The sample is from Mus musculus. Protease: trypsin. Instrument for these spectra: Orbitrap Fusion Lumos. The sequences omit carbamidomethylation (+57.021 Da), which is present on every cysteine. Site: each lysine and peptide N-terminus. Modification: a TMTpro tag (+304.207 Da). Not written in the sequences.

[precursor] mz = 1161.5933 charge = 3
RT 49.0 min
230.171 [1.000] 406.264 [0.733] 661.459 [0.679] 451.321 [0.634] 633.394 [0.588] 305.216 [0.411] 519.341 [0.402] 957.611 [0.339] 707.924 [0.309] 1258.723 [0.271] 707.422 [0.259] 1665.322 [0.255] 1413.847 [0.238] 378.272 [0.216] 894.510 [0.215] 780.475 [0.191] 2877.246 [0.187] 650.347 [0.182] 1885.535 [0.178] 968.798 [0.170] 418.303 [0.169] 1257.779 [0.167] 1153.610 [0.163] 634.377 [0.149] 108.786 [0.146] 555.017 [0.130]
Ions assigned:
451.321,y1
661.459,y3
957.611,y6
1413.847,y9
707.422,y9^2+
406.264,b1
519.341,b2
633.394,b3
780.475,b4
894.510,b5
378.272,a1
305.216,cleaved tag
707.924,y9^2+ M+1
Sequences that fit:
1. TLNFNEEGDAEEAMVDNWRPAQPLK: 0.90
Modifications: only the fixed ones; Formula: C140[13C]14H238N36[15N]4O49S; Theoretical neutral mass: 3481.7433 Da; Explained intensity: 62%; Protein: Carbonic anhydrase 2 (Ca2, P00920); Measured neutral mass: 3481.758 Da; Order taken from the database: E6-D16, N17-R19, P20-Q22, P23-L24